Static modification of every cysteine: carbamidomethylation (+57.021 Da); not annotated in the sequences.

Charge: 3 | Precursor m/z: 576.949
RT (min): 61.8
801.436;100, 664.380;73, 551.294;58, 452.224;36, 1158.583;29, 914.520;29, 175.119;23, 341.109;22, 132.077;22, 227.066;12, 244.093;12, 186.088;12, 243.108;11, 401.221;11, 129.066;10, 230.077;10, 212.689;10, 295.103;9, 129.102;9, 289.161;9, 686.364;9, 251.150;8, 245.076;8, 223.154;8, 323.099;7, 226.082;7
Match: GGQDGGVDEIHLVYNR - 99%
Mods: none | Intensity explained: 88% | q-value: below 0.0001 | Precursor neutral mass: 1727.825 Da | Order taken from the database: G1-Q3, G5-V7, D8-E9
Fragment ions: 175.119: y1, 186.088: int GQ, 223.154: int IH-CO, 226.082: b3-NH3, 227.066: int DE-H2O, 230.077: int DGG, 243.108: b3, 244.093: int QD, 245.076: int DE, 251.150: int IH, 289.161: y2, 341.109: b4-NH3, 401.221: y6++, 452.224: y3, 551.294: y4, 664.380: y5, 686.364: y12++, 801.436: y6, 914.520: y7, 1158.583: y9

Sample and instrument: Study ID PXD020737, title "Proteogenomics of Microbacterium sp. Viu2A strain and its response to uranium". The sample originates from Microbacterium sp. Sample details: strain: Viu2A. The digest was prepared with trypsin. Instrument = Q Exactive HF.